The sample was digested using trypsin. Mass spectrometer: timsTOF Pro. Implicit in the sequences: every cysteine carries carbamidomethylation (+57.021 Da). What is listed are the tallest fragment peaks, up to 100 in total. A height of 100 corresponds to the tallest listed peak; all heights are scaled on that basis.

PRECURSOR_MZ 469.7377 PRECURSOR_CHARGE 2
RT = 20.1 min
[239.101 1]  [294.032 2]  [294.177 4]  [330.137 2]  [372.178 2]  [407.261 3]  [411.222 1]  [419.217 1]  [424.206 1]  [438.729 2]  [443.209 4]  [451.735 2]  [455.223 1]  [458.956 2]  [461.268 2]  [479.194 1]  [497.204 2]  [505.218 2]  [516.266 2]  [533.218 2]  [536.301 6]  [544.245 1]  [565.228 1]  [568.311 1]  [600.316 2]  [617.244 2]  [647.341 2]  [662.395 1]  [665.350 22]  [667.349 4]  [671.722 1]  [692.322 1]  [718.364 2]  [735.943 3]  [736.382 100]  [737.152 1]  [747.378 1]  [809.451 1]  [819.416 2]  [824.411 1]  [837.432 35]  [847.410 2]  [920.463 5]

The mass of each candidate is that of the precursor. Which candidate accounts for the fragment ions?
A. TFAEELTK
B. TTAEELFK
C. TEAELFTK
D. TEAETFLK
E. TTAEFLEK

B (TTAEELFK).

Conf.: firm
Peak labels: 294.177 is y2, 407.261 is y3, 419.217 is y7^2, 443.209 is int. AEEL, 536.301 is y4, 647.341 is y5-18, 665.350 is y5, 718.364 is y6-18, 736.382 is y6, 819.416 is y7-18, 837.432 is y7